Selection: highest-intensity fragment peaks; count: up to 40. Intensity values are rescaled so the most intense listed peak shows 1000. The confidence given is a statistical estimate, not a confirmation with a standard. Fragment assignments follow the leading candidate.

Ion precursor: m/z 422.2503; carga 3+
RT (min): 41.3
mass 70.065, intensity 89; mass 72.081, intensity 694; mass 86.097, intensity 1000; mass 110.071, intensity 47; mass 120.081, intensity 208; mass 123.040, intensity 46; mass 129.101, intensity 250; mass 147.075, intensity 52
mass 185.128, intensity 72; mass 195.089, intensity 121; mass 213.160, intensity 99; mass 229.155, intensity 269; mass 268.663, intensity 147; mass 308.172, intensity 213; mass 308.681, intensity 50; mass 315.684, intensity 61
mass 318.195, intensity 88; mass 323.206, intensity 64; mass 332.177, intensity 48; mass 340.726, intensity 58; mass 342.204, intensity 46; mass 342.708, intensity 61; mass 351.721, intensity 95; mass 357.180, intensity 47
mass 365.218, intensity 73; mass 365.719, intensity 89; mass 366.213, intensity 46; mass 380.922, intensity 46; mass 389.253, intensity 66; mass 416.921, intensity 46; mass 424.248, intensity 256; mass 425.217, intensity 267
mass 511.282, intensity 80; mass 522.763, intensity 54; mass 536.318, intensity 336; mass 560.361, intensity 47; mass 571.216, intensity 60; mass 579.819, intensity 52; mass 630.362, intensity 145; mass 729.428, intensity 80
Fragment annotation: y2 +PI = 229.16 | y3 +H = 366.21 | y5 +IG = 536.32 | y5²⁺ = 268.66 | y6²⁺ +V = 318.20 | b3 +FKL = 389.25 | b6 +PSG = 630.36 | b6²⁺ = 315.68 | b7 +V = 729.43 | b7²⁺ = 365.22 | internal-GH = 195.09 | internal-VI = 213.16 | internal-IGH = 308.17 | imm(P) = 70.07 | imm(V) = 72.08 | imm(L/I) = 86.10 | imm(H) = 110.07 | imm(F) = 120.08
Candidate peptides:
1) FKLPSGVIGHPI (0.65)

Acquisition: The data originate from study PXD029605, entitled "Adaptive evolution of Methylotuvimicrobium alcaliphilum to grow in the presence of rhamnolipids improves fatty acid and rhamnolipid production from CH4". Organism(s): Methylotuvimicrobium alcaliphilum 20Z. The sample: material: cells; medium: Pi medium with methane. Peptides were produced with trypsin as the protease. What were the spectra measured on? 6550 iFunnel Q-TOF LC/MS.